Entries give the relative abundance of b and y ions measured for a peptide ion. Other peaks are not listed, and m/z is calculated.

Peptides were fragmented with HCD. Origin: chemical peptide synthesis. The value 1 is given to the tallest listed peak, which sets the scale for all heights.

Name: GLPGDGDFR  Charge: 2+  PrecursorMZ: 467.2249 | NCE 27
171.113; 0.030 [b2] | 322.187; 0.160 [y2] | 382.172; 1.000 [y7(2+)] | 494.236; 0.030 [y4] | 609.263; 0.040 [y5] | 666.284; 0.130 [y6] |
763.337; 0.150 [y7]

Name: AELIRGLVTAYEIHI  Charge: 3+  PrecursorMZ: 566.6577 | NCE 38
132.102; 0.050 [y1] | 201.087; 0.350 [b2] | 269.161; 1.000 [y2] | 314.171; 0.070 [b3] | 337.679; 0.010 [y5(2+)] | 382.245; 0.170 [y3] |
511.287; 0.100 [y4] | 583.356; 0.040 [b5] | 640.378; 0.140 [b6] | 674.351; 0.220 [y5] | 692.901; 0.030 [y12(2+)] | 745.388; 0.110 [y6] |
749.443; 0.060 [y13(2+)] | 753.462; 0.360 [b7] | 846.436; 0.080 [y7] | 852.530; 0.170 [b8] | 953.578; 0.040 [b9] | 1024.615; 0.030 [b10]

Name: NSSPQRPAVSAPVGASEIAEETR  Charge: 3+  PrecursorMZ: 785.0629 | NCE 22
175.119; 0.026 [y1] | 202.082; 0.132 [b2] | 276.167; 0.053 [y2] | 289.114; 0.026 [b3] | 405.209; 0.079 [y3] | 469.246; 0.079 [b9(2+)] |
512.762; 0.053 [b10(2+)] | 534.252; 0.184 [y4] | 548.281; 0.263 [b11(2+)] | 596.807; 0.158 [b12(2+)] | 605.289; 0.290 [y5] | 629.817; 1.000 [y12(2+)] |
646.341; 0.237 [b13(2+)] | 665.336; 0.132 [y13(2+)] | 670.327; 0.053 [b6] | 674.852; 0.184 [b14(2+)] | 708.852; 0.026 [y14(2+)] | 710.371; 0.263 [b15(2+)] |
718.373; 0.263 [y6] | 753.887; 0.105 [b16(2+)] | 818.408; 0.211 [b17(2+)] | 842.431; 0.026 [y17(2+)] | 847.416; 0.132 [y7] | 874.950; 0.132 [b18(2+)] |
910.469; 0.132 [b19(2+)] | 934.448; 0.263 [y8] | 937.485; 0.079 [b9] | 974.990; 0.079 [b20(2+)] | 1005.485; 0.132 [y9] | 1024.517; 0.079 [b10] |
1033.037; 0.211 [y20(2+)] | 1039.511; 0.026 [b21(2+)] | 1062.506; 0.342 [y10] | 1076.553; 0.079 [y21(2+)] | 1095.554; 0.605 [b11] | 1161.575; 0.079 [y11] |
1258.627; 0.368 [y12]

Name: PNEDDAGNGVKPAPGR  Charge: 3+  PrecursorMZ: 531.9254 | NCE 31
175.119; 0.030 [y1] | 212.103; 0.190 [b2] | 249.145; 0.050 [y5(2+)] | 313.193; 0.060 [y6(2+)] | 329.193; 0.120 [y3] | 341.146; 0.060 [b3] |
391.238; 0.030 [y8(2+)] | 400.230; 0.040 [y4] | 448.259; 0.020 [y9(2+)] | 456.173; 0.040 [b4] | 476.770; 0.100 [y10(2+)] | 497.283; 1.000 [y5] |
512.288; 0.200 [y11(2+)] | 569.802; 0.170 [y12(2+)] | 571.199; 0.060 [b5] | 625.378; 0.210 [y6] | 627.315; 0.210 [y13(2+)] | 642.237; 0.030 [b6] |
691.837; 0.300 [y14(2+)] | 699.258; 0.020 [b7] | 724.446; 0.030 [y7] | 748.858; 0.470 [y15(2+)] | 781.468; 0.070 [y8] | 870.322; 0.040 [b9] |
895.511; 0.020 [y9] | 952.532; 0.040 [y10] | 969.391; 0.020 [b10] | 1023.569; 0.010 [y11] | 1253.623; 0.020 [y13]

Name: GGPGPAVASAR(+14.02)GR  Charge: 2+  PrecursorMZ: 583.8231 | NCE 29
175.119; 0.020 [y1] | 212.103; 0.040 [b3] | 232.140; 0.050 [y2] | 269.124; 0.210 [b4] | 366.177; 0.030 [b5] | 437.214; 0.040 [b6] |
449.764; 0.340 [y9(2+)] | 526.802; 1.000 [y11(2+)] | 536.283; 0.090 [b7] | 555.312; 0.120 [y12(2+)] | 560.326; 0.050 [y5] | 607.320; 0.040 [b8] |
631.363; 0.180 [y6] | 730.432; 0.050 [y7] | 898.522; 0.170 [y9] | 955.543; 0.090 [y10]

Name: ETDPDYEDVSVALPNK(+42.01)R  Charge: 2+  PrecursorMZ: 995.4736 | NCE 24
556.320; 1.000 [y4] | 669.404; 0.270 [y5] | 721.268; 0.060 [b6] | 740.441; 0.440 [y6] | 822.915; 0.220 [y14(2+)] | 839.510; 0.100 [y7] |
850.310; 0.040 [b7] | 880.429; 0.040 [y15(2+)] | 926.542; 0.530 [y8] | 1025.610; 0.100 [y9] | 1064.406; 0.170 [b9] | 1140.637; 0.220 [y10] |
1269.680; 0.200 [y11] | 1321.543; 0.060 [b12] | 1432.743; 0.030 [y12] | 1434.627; 0.050 [b13]

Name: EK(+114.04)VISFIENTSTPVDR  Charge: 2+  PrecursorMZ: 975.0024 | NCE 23
175.119; 0.130 [y1] | 290.146; 0.120 [y2] | 372.188; 0.320 [b2] | 471.256; 0.460 [b3] | 486.267; 1.000 [y4] | 584.340; 0.400 [b4] |
587.315; 0.180 [y5] | 671.372; 0.150 [b5] | 674.347; 0.240 [y6] | 775.394; 0.210 [y7] | 818.441; 0.190 [b6] | 889.437; 0.320 [y8] |
910.481; 0.100 [y15(2+)] | 931.525; 0.360 [b7] | 1018.480; 0.650 [y9] | 1060.567; 0.190 [b8] | 1131.564; 0.500 [y10] | 1174.610; 0.070 [b9] |
1275.658; 0.100 [b10] | 1278.632; 0.410 [y11] | 1362.690; 0.060 [b11] | 1365.664; 1.000 [y12] | 1463.738; 0.320 [b12] | 1478.749; 0.550 [y13] |
1577.817; 0.290 [y14] | 1659.859; 0.030 [b14] | 1774.886; 0.040 [b15]

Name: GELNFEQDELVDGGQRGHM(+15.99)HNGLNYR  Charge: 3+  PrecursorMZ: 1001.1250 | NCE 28
175.119; 0.100 [y1] | 187.071; 0.350 [b2] | 300.155; 0.250 [b3] | 414.198; 0.180 [b4] | 561.267; 0.120 [b5] | 622.331; 0.110 [y5] |
736.374; 0.070 [y6] | 806.879; 1.000 [y14(2+)] | 864.393; 0.370 [y15(2+)] | 873.433; 0.140 [y7] | 913.927; 0.190 [y16(2+)] | 970.469; 0.260 [y17(2+)] |
1034.990; 0.290 [y18(2+)] | 1092.504; 0.350 [y19(2+)] | 1156.533; 0.340 [y20(2+)] | 1157.527; 0.210 [y9] | 1190.522; 0.080 [b21(2+)] | 1221.054; 0.490 [y21(2+)] |
1294.588; 0.240 [y22(2+)] | 1351.610; 0.220 [y23(2+)]